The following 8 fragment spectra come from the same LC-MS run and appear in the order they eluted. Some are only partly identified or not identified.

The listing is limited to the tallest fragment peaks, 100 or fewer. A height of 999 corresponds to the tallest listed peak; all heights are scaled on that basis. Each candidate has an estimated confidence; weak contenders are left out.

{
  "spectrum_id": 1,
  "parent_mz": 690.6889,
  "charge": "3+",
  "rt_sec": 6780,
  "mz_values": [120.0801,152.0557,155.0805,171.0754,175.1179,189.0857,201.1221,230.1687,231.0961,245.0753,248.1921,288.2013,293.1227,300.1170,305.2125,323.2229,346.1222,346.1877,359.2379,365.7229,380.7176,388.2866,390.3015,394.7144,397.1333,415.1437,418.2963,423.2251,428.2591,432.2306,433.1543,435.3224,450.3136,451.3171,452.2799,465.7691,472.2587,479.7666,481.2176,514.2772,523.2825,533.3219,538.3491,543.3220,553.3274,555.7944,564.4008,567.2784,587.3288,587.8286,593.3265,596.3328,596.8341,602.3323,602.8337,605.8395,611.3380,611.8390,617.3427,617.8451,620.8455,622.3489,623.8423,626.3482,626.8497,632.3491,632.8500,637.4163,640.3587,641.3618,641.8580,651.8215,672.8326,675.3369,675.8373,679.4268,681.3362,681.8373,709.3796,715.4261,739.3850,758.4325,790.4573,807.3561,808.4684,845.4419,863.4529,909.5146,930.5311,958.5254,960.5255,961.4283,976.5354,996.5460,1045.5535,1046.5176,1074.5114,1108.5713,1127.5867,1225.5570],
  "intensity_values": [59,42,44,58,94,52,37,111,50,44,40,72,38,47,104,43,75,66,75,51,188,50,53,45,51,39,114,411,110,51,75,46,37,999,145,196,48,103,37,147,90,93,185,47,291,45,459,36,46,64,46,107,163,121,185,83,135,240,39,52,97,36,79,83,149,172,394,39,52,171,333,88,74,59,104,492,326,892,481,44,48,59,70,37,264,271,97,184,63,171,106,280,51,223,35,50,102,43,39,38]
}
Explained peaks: 451.3171 (y(1) +K[+304.2071]), 564.4008 (y(2) +L), 679.4268 (y(3) +D), 808.4684 (y(4) +E), 909.5146 (y(5) +T), 996.5460 (y(6) +S), 632.3491 (y(9)^2 +PGL), 452.2799 (b(1) +[+304.2071]-F), 553.3274 (b(2) +T), 640.3587 (b(3) +S), 807.3561 (b(4) +S[+79.9663]), 961.4283 (b(6) +PG), 1074.5114 (b(7) +L), 790.4573 (y(4)-H2O), 623.8423 (y(9)-NH3^2), 622.3489 (b(3)-H2O), 709.3796 (b(4)-H3PO4), 863.4529 (b(6)-H3PO4), 976.5354 (b(7)-H3PO4), 1046.5176 (a(7)), 346.1222 (int TED), 433.1543 (int STED), 120.0801 (Imm-F), 305.2125 (tag ion)
Candidates, best first: {"[+304.2071]-FTSS[+79.9663]PGLSTEDLK[+304.2071]": 0.98}
Modifications: a TMTpro tag on the N-terminus, phosphorylation on S4 and a TMTpro tag on K13 | Chemical formula: C76[13C]14H147N16[15N]4O32P

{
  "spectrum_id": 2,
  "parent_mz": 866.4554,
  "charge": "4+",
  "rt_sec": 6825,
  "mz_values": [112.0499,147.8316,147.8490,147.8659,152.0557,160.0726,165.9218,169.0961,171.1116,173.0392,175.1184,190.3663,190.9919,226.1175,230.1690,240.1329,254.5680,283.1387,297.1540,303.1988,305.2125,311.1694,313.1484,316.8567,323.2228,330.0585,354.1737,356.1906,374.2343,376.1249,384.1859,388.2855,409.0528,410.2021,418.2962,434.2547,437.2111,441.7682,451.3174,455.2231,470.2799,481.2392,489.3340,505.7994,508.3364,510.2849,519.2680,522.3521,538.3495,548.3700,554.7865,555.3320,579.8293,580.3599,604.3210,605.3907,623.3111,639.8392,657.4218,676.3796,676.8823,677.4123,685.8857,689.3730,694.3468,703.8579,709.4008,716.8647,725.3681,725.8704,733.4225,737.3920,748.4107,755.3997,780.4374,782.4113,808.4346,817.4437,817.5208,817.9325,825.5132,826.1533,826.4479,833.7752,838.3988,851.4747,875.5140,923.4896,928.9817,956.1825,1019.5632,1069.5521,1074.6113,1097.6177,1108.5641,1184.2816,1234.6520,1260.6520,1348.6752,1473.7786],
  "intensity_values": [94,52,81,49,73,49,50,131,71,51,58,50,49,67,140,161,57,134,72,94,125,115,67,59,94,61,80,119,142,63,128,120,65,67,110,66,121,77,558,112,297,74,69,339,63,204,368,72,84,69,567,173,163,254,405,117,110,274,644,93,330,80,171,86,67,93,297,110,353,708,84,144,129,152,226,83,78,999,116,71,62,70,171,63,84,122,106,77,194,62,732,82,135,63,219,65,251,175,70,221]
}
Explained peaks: 451.3174 (y(1) +K[+304.2071]), 580.3599 (y(2) +E), 709.4008 (y(3) +E), 780.4374 (y(4) +A), 851.4747 (y(5) +A), 1019.5632 (y(7) +PA), 510.2849 (y(7)^2), 1234.6520 (y(10) +GSA), 1473.7786 (y(13) +PAA), 737.3920 (y(13)^2), 808.4346 (y(15)^2 +AA), 928.9817 (y(18)^2 +PGS), 418.2962 (b(1) +[+304.2071]-L), 489.3340 (b(2) +A), 755.3997 (b(4) +S[+79.9663]V), 923.4896 (b(6) +PA), 1108.5641 (b(9) +GGA), 657.4218 (b(4)-H3PO4), 825.5132 (b(6)-H3PO4), 1260.6520 (b(11)-H2O), 226.1175 (int PAG), 240.1329 (int AAP), 283.1387 (int PAGG), 297.1540 (int AAPG), 311.1694 (int AAPA), 313.1484 (int APGS), 354.1737 (int PAGGA), 384.1859 (int PGSAA), 455.2231 (int PAAGSA), 481.2392 (int PGSAAP), 305.2125 (tag ion)
Candidates, best first: {"[+304.2071]-LAS[+79.9663]VPAGGAVAVSAAPGSAAPAAGSAPAAAEEK[+304.2071]": 0.90}
Modifications: a TMTpro tag on the N-terminus, phosphorylation on S3 and a TMTpro tag on K33 | Chemical formula: C135[13C]14H247N36[15N]4O51P

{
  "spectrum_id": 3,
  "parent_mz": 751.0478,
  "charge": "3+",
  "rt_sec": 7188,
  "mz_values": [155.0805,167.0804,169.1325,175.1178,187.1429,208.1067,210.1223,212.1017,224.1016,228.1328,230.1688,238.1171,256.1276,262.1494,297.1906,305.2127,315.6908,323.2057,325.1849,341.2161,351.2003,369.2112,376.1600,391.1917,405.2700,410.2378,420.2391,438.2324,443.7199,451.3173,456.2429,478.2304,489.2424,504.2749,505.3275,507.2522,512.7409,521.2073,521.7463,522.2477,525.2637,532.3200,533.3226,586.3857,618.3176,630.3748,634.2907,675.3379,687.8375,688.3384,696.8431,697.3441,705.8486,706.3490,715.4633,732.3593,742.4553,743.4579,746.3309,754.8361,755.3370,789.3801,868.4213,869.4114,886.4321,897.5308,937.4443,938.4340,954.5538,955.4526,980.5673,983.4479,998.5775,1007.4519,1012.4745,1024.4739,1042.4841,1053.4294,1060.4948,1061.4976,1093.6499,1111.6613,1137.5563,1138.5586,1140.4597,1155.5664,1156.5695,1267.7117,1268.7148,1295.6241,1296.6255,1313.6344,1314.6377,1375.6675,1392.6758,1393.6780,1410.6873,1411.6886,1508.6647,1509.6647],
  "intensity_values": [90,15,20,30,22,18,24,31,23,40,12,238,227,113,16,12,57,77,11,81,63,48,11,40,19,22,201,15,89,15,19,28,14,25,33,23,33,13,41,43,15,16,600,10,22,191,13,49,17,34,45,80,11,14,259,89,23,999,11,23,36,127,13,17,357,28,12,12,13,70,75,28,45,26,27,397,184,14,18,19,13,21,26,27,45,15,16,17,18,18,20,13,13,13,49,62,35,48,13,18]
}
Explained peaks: 175.1178 (y(1) +R), 262.1494 (y(2) +S), 391.1917 (y(3) +E), 504.2749 (y(4) +L), 618.3176 (y(5) +N), 675.3379 (y(6) +G), 732.3593 (y(7) +G), 789.3801 (y(8) +G), 886.4321 (y(9) +P), 443.7199 (y(9)^2), 1053.4294 (y(10) +S[+79.9663]), 1140.4597 (y(11) +S), 1508.6647 (y(15)), 754.8361 (y(15)^2), 420.2391 (b(1) +[+304.2071]-D), 533.3226 (b(2) +L), 630.3748 (b(3) +P), 743.4579 (b(4) +I), 897.5308 (b(6) +PG), 998.5775 (b(7) +T), 1111.6613 (b(8) +I), 868.4213 (y(9)-H2O), 869.4114 (y(9)-NH3), 955.4526 (y(10)-H3PO4), 478.2304 (y(10)-H3PO4^2), 1042.4841 (y(11)-H3PO4), 521.7463 (y(11)-H3PO4^2), 1155.5664 (y(12)-H3PO4), 1313.6344 (y(14)-H3PO4), 1410.6873 (y(15)-H3PO4), 705.8486 (y(15)-H3PO4^2), 980.5673 (b(7)-H2O), 1093.6499 (b(8)-H2O), 1267.7117 (b(10)-H3PO4), 505.3275 (a(2)), 715.4633 (a(4)), 155.0805 (int PG), 212.1017 (int PGG), 228.1328 (int NL), 238.1171 (int PGT-H2O), 256.1276 (int PGT), 369.2112 (int IPGT), 456.2429 (int PGTIS), 305.2127 (tag ion), 522.2477 (y(11)-H3PO4^2 13C), 706.3490 (y(15)-H3PO4^2 13C), 755.3370 (y(15)^2 13C), 1156.5695 (y(12)-H3PO4 13C), 1268.7148 (b(10)-H3PO4 13C), 1314.6377 (y(14)-H3PO4 13C), 1411.6886 (y(15)-H3PO4 13C), 1509.6647 (y(15) 13C)
Candidates, best first: {"[+304.2071]-DLPIPGTISS[+79.9663]PGGGNLESR": 0.99}
Modifications: a TMTpro tag on the N-terminus and phosphorylation on S10 | Chemical formula: C87[13C]7H157N24[15N]2O35P

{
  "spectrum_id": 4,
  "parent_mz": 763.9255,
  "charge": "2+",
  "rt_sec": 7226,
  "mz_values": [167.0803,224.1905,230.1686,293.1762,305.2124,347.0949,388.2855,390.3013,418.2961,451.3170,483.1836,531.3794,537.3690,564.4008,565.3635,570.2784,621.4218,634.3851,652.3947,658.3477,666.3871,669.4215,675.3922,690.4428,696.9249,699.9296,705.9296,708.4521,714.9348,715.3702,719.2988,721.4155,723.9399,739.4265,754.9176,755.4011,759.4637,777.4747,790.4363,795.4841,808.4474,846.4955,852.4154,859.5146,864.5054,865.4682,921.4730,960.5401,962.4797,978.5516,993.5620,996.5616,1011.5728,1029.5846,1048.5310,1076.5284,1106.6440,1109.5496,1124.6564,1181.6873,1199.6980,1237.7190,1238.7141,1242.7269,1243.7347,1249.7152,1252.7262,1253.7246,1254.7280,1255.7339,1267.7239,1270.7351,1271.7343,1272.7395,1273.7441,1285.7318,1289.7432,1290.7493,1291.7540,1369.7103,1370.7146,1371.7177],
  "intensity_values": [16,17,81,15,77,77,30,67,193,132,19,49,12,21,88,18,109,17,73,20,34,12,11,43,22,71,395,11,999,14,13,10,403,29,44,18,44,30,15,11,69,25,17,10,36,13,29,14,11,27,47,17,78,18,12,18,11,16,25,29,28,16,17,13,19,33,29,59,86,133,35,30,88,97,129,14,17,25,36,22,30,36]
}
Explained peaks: 451.3170 (y(1) +K[+304.2071]), 564.4008 (y(2) +L), 621.4218 (y(3) +G), 962.4797 (y(6) +SSS[+79.9663]), 1109.5496 (y(7) +F), 418.2961 (b(1) +[+304.2071]-L), 565.3635 (b(2) +F), 652.3947 (b(3) +S), 739.4265 (b(4) +S), 1076.5284 (b(7) +S[+79.9663]GL), 690.4428 (y(4)-H3PO4), 777.4747 (y(5)-H3PO4), 864.5054 (y(6)-H3PO4), 1011.5728 (y(7)-H3PO4), 634.3851 (b(3)-H2O), 721.4155 (b(4)-H2O), 808.4474 (b(5)-H3PO4), 865.4682 (b(6)-H3PO4), 978.5516 (b(7)-H3PO4), 390.3013 (a(1)), 537.3690 (a(2)), 1048.5310 (a(7)), 714.9348 (parent-H3PO4^2), 754.9176 (parent-H2O^2), 305.2124 (tag ion)
Candidates, best first: {"[+304.2071]-LFSSS[+79.9663]GLK[+304.2071]": 0.75, "[+304.2071]-LFSS[+79.9663]SGLK[+304.2071]": 0.15, "[+304.2071]-LFS[+79.9663]SSGLK[+304.2071]": 0.05}
The peaks do not settle the modification site.

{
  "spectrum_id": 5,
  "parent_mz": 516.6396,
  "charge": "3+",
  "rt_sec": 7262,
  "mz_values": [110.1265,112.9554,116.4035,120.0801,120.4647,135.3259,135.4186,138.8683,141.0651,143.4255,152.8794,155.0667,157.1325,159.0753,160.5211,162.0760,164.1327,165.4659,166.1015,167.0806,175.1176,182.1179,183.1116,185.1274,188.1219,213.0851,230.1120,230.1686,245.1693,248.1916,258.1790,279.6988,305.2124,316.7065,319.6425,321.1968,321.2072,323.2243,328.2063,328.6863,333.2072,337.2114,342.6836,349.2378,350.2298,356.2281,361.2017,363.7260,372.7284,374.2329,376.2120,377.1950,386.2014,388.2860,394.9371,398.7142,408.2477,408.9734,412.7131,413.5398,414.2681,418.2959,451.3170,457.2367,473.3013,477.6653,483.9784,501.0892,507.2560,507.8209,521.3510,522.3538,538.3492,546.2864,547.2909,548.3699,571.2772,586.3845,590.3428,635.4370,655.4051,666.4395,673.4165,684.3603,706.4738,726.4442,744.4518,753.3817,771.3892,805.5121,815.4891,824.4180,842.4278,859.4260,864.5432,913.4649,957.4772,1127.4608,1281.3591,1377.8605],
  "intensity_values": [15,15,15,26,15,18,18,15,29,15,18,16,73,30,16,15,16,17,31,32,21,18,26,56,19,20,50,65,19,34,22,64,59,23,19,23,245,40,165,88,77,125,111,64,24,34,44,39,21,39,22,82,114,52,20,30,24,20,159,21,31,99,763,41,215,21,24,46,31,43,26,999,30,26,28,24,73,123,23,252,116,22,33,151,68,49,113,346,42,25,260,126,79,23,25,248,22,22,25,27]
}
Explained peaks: 451.3170 (y(1) +K[+304.2071]), 522.3538 (y(2) +A), 635.4370 (y(3) +L), 706.4738 (y(4) +A), 864.5432 (y(6) +SA), 571.2772 (b(2) +[+304.2071]-S[+79.9663]V), 684.3603 (b(3) +L), 771.3892 (b(4) +S), 842.4278 (b(5) +A), 913.4649 (b(6) +A), 473.3013 (b(2)-H3PO4), 586.3845 (b(3)-H3PO4), 673.4165 (b(4)-H3PO4), 753.3817 (b(4)-H2O), 744.4518 (b(5)-H3PO4), 824.4180 (b(5)-H2O), 815.4891 (b(6)-H3PO4), 483.9784 (parent-H3PO4^3), 141.0651 (int SA-H2O), 157.1325 (int AL-CO), 159.0753 (int SA), 185.1274 (int AL), 230.1120 (int SAA), 305.2124 (tag ion)
Candidates, best first: {"[+304.2071]-S[+79.9663]VLSAALAK[+304.2071]": 0.99}
Modifications: a TMTpro tag on the N-terminus, phosphorylation on S1 and a TMTpro tag on K9 | Chemical formula: C54[13C]14H121N12[15N]4O21P

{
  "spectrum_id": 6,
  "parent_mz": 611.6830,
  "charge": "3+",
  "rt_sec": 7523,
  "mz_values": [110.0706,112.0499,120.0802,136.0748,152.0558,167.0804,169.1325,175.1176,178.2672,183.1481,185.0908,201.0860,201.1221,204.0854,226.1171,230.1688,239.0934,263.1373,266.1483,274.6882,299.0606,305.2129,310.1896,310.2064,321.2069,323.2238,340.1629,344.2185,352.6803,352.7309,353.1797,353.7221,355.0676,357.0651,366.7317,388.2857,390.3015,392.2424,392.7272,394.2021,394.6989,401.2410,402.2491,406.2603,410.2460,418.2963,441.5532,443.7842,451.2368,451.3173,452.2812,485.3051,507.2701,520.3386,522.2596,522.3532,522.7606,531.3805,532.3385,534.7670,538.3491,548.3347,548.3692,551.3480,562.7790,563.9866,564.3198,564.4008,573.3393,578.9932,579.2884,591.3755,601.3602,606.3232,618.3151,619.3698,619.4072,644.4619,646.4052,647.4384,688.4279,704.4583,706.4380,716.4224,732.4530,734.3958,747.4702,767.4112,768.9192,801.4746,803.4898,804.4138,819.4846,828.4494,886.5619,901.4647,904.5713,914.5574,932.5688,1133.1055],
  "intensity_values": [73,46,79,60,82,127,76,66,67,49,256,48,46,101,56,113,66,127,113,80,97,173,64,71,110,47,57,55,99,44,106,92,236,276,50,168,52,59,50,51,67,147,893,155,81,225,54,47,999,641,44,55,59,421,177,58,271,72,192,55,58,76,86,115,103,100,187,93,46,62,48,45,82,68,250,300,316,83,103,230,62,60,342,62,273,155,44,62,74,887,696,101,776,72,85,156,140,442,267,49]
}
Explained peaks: 451.3173 (y(1) +K[+304.2071]), 618.3151 (y(2) +S[+79.9663]), 804.4138 (y(4) +SV), 901.4647 (y(5) +P), 451.2368 (y(5)^2), 418.2963 (b(1) +[+304.2071]-L), 532.3385 (b(2) +N), 619.3698 (b(3) +S), 732.4530 (b(4) +L), 819.4846 (b(5) +S), 932.5688 (b(6) +I), 520.3386 (y(2)-H3PO4), 619.4072 (y(3)-H3PO4), 310.2064 (y(3)-H3PO4^2), 706.4380 (y(4)-H3PO4), 353.7221 (y(4)-H3PO4^2), 803.4898 (y(5)-H3PO4), 402.2491 (y(5)-H3PO4^2), 601.3602 (b(3)-H2O), 801.4746 (b(5)-H2O), 914.5574 (b(6)-H2O), 390.3015 (a(1)), 591.3755 (a(3)), 704.4583 (a(4)), 904.5713 (a(6)), 167.0804 (int PS-H2O), 185.0908 (int PS), 201.1221 (int SL), 305.2129 (tag ion)
Candidates, best first: {"[+304.2071]-LNSLSIPSVS[+79.9663]K[+304.2071]": 0.99}
Modifications: a TMTpro tag on the N-terminus, phosphorylation on S10 and a TMTpro tag on K11 | Chemical formula: C66[13C]14H140N15[15N]4O26P

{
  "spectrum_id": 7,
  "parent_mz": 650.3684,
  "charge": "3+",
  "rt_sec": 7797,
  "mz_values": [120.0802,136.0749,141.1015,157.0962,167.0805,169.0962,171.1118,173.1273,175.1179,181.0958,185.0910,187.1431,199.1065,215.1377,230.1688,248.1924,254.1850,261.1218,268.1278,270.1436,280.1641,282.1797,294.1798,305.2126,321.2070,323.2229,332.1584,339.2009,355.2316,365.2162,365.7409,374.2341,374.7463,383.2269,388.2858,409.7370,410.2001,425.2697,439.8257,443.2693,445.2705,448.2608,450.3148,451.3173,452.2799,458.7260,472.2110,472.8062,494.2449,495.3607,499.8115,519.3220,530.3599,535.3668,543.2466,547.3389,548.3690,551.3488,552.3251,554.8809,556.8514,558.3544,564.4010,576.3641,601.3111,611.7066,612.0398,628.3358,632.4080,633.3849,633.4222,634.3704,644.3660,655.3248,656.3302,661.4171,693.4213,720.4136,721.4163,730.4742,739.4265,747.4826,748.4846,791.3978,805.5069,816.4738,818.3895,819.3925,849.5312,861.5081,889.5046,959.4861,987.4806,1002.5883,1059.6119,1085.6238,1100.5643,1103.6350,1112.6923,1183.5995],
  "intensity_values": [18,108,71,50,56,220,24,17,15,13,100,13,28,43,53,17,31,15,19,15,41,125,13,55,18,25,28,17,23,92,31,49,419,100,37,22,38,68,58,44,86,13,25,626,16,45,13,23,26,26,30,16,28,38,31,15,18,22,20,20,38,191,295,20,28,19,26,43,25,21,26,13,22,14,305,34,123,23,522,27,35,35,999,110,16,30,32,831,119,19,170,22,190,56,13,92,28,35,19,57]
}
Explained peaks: 451.3173 (y(1) +K[+304.2071]), 564.4010 (y(2) +I), 748.4846 (y(4) +PS), 374.7463 (y(4)^2), 849.5312 (y(5) +T), 425.2697 (y(5)^2), 472.2110 (b(1) +[+304.2071]-S[+79.9663]), 543.2466 (b(2) +A), 656.3302 (b(3) +L), 819.3925 (b(4) +Y), 987.4806 (b(6) +PA), 1100.5643 (b(7) +L), 633.4222 (y(3)-H2O), 730.4742 (y(4)-H2O), 365.7409 (y(4)-H2O^2), 472.8062 (y(6)-H2O^2), 1112.6923 (y(8)-H2O), 556.8514 (y(8)-H2O^2), 445.2705 (b(2)-H3PO4), 558.3544 (b(3)-H3PO4), 721.4163 (b(4)-H3PO4), 889.5046 (b(6)-H3PO4), 1002.5883 (b(7)-H3PO4), 1103.6350 (b(8)-H3PO4), 1183.5995 (b(8)-H2O), 628.3358 (a(3)), 791.3978 (a(4)), 959.4861 (a(6)), 644.3660 (parent-H2O^3), 141.1015 (int PA-CO), 157.0962 (int PS-CO), 167.0805 (int PS-H2O), 169.0962 (int PA), 171.1118 (int TP-CO), 181.0958 (int TP-H2O), 185.0910 (int PS), 187.1431 (int LT-CO), 199.1065 (int TP), 215.1377 (int LT), 261.1218 (int YP), 282.1797 (int PAL), 332.1584 (int YPA), 383.2269 (int PALT), 136.0749 (Imm-Y), 305.2126 (tag ion)
Candidates, best first: {"[+304.2071]-S[+79.9663]ALYPALTPSIK[+304.2071]": 0.99}
Modifications: a TMTpro tag on the N-terminus, phosphorylation on S1 and a TMTpro tag on K12 | Chemical formula: C75[13C]14H148N15[15N]4O26P

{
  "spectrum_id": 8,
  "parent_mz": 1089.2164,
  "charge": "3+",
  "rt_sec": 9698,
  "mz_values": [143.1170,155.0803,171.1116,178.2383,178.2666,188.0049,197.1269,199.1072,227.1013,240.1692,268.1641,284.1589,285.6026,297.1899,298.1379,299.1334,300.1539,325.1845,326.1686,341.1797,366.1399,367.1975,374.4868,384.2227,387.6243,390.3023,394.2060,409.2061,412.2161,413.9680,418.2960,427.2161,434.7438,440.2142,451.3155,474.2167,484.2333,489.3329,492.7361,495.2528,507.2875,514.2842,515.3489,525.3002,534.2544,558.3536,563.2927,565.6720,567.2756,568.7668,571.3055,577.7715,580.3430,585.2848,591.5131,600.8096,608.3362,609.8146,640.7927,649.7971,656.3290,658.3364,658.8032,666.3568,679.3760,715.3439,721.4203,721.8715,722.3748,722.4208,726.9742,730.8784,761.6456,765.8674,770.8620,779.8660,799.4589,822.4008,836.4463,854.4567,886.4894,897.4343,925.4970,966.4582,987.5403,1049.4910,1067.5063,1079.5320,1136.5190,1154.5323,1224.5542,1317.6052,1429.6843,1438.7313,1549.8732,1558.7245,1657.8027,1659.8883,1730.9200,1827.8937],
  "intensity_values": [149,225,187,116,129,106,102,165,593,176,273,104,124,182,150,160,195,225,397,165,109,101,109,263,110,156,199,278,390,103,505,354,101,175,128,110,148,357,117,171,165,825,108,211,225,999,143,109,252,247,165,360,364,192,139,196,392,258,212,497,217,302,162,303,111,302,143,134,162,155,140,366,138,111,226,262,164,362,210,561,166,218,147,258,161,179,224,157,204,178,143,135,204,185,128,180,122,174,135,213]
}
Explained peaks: 514.2842 (y(5)), 571.3055 (y(6) +G), 658.3364 (y(7) +S), 854.4567 (y(9) +PV), 925.4970 (y(10) +A), 1438.7313 (y(15)), 418.2960 (b(1) +[+304.2071]-L), 489.3329 (b(2) +A), 656.3290 (b(3) +S[+79.9663]), 897.4343 (b(6) +PSG), 1429.6843 (b(12)), 1558.7245 (b(13) +E), 1657.8027 (b(14) +V), 1827.8937 (b(16) +VA), 836.4463 (y(9)-H2O), 558.3536 (b(3)-H3PO4), 822.4008 (b(5)-H2O), 799.4589 (b(6)-H3PO4), 886.4894 (b(7)-H3PO4), 966.4582 (b(7)-H2O), 987.5403 (b(8)-H3PO4), 1067.5063 (b(8)-H2O), 1154.5323 (b(9)-H2O), 390.3023 (a(1)), 268.1641 (int VAP), 284.1589 (int PVS), 298.1379 (int APE), 299.1334 (int SGPG), 300.1539 (int GLE), 325.1845 (int GPGI), 326.1686 (int PEV), 341.1797 (int PVSG), 427.2161 (int PEVT), 495.2528 (int PVSGPG), 585.2848 (int PEVTSA)
Candidates, best first: {"[+304.2071]-LAS[+79.9663]PSGSTSSGLEVVAPEVTSAPVSGPGILD": 0.99}
Modifications: a TMTpro tag on the N-terminus and phosphorylation on S3 | Chemical formula: C132[13C]7H231N32[15N]2O53P | Termini: one end was not made by the enzyme

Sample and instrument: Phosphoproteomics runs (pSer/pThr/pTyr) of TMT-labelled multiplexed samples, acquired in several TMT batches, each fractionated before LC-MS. Conditions of this sample: fraction: 1. Enzymatic digestion was performed using trypsin. Fragmented by HCD.